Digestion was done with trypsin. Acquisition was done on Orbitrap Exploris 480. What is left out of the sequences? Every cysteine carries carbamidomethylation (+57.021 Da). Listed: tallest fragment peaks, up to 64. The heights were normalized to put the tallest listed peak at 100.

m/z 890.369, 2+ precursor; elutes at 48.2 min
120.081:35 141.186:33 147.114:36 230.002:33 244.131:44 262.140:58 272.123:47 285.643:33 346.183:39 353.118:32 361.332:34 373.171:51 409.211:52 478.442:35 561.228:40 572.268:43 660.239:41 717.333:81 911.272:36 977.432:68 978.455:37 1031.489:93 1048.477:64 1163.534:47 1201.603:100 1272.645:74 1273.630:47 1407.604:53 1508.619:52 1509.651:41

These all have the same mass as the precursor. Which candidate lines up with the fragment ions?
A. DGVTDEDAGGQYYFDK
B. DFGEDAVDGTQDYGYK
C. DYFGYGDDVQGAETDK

A, namely DGVTDEDAGGQYYFDK. The counts of b and y ions that match are 9 for A, 1 for B and 2 for C.

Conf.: near certain
Peak identities:
120.081 → Imm-F
147.114 → y1
244.131 → a3
262.140 → y2
272.123 → b3
373.171 → b4
409.211 → y3
572.268 → y4
717.333 → y5-18
977.432 → y8
1048.477 → y9
1508.619 → y13